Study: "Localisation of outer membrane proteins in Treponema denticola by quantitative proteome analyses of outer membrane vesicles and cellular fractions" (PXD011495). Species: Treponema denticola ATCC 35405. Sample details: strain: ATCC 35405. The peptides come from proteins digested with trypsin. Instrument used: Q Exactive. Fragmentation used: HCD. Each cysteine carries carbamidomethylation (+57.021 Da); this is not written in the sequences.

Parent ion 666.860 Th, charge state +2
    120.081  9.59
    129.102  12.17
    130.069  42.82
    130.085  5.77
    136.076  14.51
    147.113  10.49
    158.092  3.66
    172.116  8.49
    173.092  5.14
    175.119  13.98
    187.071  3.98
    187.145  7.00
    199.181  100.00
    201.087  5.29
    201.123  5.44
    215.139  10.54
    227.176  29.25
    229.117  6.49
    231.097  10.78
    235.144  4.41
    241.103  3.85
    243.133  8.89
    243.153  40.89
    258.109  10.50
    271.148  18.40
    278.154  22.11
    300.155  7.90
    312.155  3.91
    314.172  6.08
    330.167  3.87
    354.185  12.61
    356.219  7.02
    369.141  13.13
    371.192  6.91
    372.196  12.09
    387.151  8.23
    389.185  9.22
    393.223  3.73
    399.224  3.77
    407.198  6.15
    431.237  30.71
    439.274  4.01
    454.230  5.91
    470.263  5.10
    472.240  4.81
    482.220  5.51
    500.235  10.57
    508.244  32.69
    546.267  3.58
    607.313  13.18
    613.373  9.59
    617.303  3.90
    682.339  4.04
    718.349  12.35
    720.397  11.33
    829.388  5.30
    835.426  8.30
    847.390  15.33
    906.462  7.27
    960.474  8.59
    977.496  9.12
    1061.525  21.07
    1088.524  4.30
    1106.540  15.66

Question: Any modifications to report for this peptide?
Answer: No, nothing to report.

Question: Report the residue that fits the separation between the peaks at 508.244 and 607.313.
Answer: The step is 99.069; valine (V) has residue mass 99.068 and matches it.

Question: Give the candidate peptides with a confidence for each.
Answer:
* IIEAADLVTEMK: confident, 99%

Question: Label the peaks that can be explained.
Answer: y1-18 at 129.102 | y1-17 at 130.085 | y1 at 147.113 | a2 at 199.181 | b2 at 227.176 | int AAD at 258.109 | y2 at 278.154 | int ADL at 300.155 | int VTE-18 at 312.155 | int IEA at 314.172 | int VTE at 330.167 | b3 at 356.219 | int AADL at 371.192 | int EAAD at 387.151 | y3-18 at 389.185 | int ADLV at 399.224 | y3 at 407.198 | y4 at 508.244 | y5 at 607.313 | y6 at 720.397 | y7 at 835.426 | y8 at 906.462 | y9-17 at 960.474 | y9 at 977.496 | y10-18 at 1088.524 | y10 at 1106.540

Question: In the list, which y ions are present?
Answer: y1, y2, y3, y4, y5, y6, y7, y8, y9 and y10.

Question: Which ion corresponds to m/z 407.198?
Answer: The peak at m/z 407.198 is y3: the last 3 residues (EMK), charge 1+.

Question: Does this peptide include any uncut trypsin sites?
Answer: Zero.